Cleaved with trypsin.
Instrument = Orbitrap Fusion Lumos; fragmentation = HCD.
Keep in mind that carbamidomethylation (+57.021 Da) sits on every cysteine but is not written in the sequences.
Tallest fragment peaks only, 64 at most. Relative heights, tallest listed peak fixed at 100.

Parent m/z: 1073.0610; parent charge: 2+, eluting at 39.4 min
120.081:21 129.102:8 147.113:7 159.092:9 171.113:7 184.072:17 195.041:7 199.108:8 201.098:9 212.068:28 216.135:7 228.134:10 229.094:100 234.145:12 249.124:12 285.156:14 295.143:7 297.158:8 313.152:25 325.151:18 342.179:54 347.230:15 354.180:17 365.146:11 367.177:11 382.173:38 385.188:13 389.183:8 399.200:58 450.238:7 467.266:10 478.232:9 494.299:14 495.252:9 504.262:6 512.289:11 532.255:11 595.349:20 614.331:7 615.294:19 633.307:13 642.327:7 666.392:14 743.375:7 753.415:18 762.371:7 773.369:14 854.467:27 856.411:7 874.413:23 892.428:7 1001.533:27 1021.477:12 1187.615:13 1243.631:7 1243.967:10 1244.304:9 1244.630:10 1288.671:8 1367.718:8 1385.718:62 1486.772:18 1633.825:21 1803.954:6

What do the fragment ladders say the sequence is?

Converting the precursor at m/z 1073.0610 (2+) to neutral mass gives 2144.107 Da.

The y ladder begins at 19.018 (water plus a proton) and is read from the C-terminus:
y1 147.113: +128.095 = K
y2 234.145: +87.032 = S
y3 347.230: +113.085 = L/I
y4 494.299: +147.069 = F
y5 595.349: +101.050 = T
y6 666.392: +71.043 = A
y7 753.415: +87.023 = S
y8 854.467: +101.052 = T
y9 1001.533: +147.066 = F
y10 1187.615: +186.082 = W
y11 1288.671: +101.056 = T
y12 1385.718: +97.047 = P
y13 1486.772: +101.054 = T
y14 1633.825: +147.053 = F
From: last y ion; to: whole peptide (MH+); difference: 511.29 = an open gap

b series, N-terminal end first, starting from the mass of a proton (1.007):
b2 229.094: +228.087 = tentatively M + P, or N + N, order unknown
b3 342.179: +113.085 = L/I
b4 399.200: +57.021 = G
b5 512.289: +113.089 = L/I

These singly charged ions give only part of the sequence: [228.087 Da]LGLFTPTWFTSATFLSK. L = Leu or Ile.

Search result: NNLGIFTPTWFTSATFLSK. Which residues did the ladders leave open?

The gap of 228.087 is NN, calculated 228.086.
Calculated mass 2144.094 Da; observed 2144.107 Da.

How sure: confident, 99%
Ions assigned: imm(F) = 120.081, y1-H2O+ = 129.102, y1+ = 147.113, imm(W) = 159.092, internal LG = 171.113, internal TP = 199.108, a2+ = 201.098, b2-NH3+ = 212.068, y2-H2O+ = 216.135, internal NL = 228.134, b2+ = 229.094, y2+ = 234.145, internal FT = 249.124, internal NLG = 285.156, b3-NH3+ = 325.151, b3+ = 342.179, y3+ = 347.230, internal PTW-H2O = 367.177, b4-NH3+ = 382.173, internal PTW = 385.188, b4+ = 399.200, y4+ = 494.299, b5-NH3+ = 495.252, b5+ = 512.289, internal PTWF = 532.255, y5+ = 595.349, internal PTWFT = 633.307, b6-NH3+ = 642.327, y6+ = 666.392, b7-NH3+ = 743.375, y7+ = 753.415, y8+ = 854.467, y9+ = 1001.533, y10+ = 1187.615, y11+ = 1288.671, y12-H2O+ = 1367.718, y12+ = 1385.718, y13+ = 1486.772, y14+ = 1633.825, y16+ = 1803.954